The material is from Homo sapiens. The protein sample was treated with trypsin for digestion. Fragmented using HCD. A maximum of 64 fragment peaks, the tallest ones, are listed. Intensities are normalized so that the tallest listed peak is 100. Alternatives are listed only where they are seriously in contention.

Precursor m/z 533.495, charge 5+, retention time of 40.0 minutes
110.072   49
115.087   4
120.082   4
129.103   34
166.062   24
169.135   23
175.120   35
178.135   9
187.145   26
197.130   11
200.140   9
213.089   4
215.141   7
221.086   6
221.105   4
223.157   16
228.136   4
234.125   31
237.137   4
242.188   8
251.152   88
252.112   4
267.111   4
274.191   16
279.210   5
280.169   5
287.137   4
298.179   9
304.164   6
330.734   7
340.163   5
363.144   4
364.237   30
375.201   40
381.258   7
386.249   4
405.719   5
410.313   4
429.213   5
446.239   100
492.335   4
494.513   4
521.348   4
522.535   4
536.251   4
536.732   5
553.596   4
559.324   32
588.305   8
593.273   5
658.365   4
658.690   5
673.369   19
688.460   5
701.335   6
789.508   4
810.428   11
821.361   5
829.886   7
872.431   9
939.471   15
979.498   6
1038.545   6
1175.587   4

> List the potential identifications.
IHLKPVTLLTEQDHVEHNLAAER
Reliability: almost certain

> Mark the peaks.
y4 = 446.239, b2 = 251.152, immonium H = 110.072, y3 = 375.201, y1 = 175.120, y5 = 559.324, b3 = 364.237, TL-CO internal = 187.145, PV-CO internal = 169.135, y6 = 673.369, a2 = 223.157, y8 = 939.471, PV internal = 197.130, y7 = 810.428, NL-CO internal = 200.140, PVT internal = 298.179, y15-H2O^2+ = 872.431, y10^2+ = 588.305, LK internal = 242.188, TL internal = 215.141, y12-NH3^2+ = 701.335, y17-H2O^2+ = 979.498, y2 = 304.164, y9 = 1038.545, b6 = 688.460, y4-NH3 = 429.213, y5^2+ = 280.169, y7^2+ = 405.719, y2-NH3 = 287.137, HN internal = 252.112, NL internal = 228.136, HV internal = 237.137, b4 = 492.335, b7-H2O^2+ = 386.249, b7 = 789.508, EH internal = 267.111

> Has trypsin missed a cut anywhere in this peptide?
Missed sites: 0.